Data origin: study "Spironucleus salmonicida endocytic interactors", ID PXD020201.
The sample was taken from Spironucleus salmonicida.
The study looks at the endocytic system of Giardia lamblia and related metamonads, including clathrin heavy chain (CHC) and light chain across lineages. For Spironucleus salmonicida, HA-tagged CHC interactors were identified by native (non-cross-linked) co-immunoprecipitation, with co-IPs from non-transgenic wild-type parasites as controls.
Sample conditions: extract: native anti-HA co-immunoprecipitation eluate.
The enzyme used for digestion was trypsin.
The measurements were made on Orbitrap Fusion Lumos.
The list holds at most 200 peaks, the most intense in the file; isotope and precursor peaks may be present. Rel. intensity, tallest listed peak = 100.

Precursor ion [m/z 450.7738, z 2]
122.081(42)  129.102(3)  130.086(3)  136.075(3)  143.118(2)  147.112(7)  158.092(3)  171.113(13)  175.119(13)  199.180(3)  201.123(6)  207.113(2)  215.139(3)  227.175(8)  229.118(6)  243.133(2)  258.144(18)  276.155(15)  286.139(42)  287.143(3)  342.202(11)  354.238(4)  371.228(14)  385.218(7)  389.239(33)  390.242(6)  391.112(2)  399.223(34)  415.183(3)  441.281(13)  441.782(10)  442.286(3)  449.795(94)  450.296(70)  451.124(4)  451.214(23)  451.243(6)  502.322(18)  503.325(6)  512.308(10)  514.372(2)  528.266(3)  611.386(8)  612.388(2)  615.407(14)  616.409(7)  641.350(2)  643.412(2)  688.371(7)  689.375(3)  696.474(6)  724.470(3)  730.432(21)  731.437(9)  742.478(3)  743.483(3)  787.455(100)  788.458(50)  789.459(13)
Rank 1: IGDIIIEK
ID confidence: 0.99
Chemical formula: C41H73N9O13
Calculated mass: 899.5328 Da
Mass error: +0.3 ppm
Intensity explained: 58%
Bonds covered: 7 of 7
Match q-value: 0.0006
Source protein: Hydin-like protein (SS50377_14303, V6LPU5)
Species: Spironucleus salmonicida
Observed mass: 899.533 Da
Ion assignments:
- 129.102: y(1)-H2O
- 130.086: y(1)-NH3
- 143.118: a(2)
- 147.112: y(1)
- 171.113: b(2)
- 199.180: internal II-CO
- 201.123: internal DI-CO
- 215.139: internal IE-CO
- 227.175: internal II
- 229.118: internal DI
- 243.133: internal IE
- 258.144: a(3)
- 276.155: y(2)
- 286.139: b(3)
- 287.143: b(3) isotope
- 342.202: internal DII
- 371.228: y(3)-H2O
- 389.239: y(3)
- 390.242: y(3) isotope
- 399.223: b(4)
- 502.322: y(4)
- 503.325: y(4) isotope
- 512.308: b(5)
- 615.407: y(5)
- 616.409: y(5) isotope
- 730.432: y(6)
- 731.437: y(6) isotope
- 787.455: y(7)
- 788.458: y(7) isotope
- 789.459: y(7) 2nd isotope